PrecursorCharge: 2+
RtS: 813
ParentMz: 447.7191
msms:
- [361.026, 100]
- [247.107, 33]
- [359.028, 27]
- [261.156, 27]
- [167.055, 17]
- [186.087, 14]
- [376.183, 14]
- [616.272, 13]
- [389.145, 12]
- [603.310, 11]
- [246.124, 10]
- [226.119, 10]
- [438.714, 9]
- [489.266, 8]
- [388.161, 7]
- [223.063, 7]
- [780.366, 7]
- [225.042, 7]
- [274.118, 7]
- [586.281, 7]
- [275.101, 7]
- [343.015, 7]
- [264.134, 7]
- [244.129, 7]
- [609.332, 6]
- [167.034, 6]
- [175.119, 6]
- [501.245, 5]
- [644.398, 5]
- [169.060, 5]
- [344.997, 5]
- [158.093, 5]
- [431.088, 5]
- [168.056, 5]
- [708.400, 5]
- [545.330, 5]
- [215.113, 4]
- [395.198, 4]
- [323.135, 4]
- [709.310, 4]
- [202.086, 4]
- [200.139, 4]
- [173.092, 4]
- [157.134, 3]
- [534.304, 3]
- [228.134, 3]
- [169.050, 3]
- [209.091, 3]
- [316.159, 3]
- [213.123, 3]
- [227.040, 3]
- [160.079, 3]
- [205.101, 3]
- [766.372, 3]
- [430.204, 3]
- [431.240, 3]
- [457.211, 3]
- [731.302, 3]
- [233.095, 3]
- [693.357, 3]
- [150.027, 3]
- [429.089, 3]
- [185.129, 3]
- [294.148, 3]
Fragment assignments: 261.156 (y2), 376.183 (y3), 489.266 (y4), 603.310 (y5), 766.372 (y6), 244.129 (y2-NH3), 586.281 (y5-NH3), 274.118 (b2-H2O), 275.101 (b2-NH3), 388.161 (b3-H2O), 389.145 (b3-NH3), 501.245 (b4-H2O), 616.272 (b5-H2O), 731.302 (b6-NH3), 264.134 (a2), 438.714 (parent-H2O++)
Interpretation: QYNLDNK
ID confidence: 99%
Other candidates: none
Formula: C38H59N11O14; Calculated monoisotopic mass: 893.4243 Da; Matched intensity: 28%; Backbone bonds with an ion: 5 of 6; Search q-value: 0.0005; Measured neutral mass: 893.424 Da; Stretches of unproven order: N6-K7

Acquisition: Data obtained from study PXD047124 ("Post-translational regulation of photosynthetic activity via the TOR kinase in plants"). Sample origin: Nicotiana benthamiana. Sample details: material: leaf; treatment: biotin labelling; time: 2 h; extract: streptavidin enrichment of biotinylated proteins. enzyme=trypsin. Spectra were acquired by HCD fragmentation; the instrument was Q Exactive.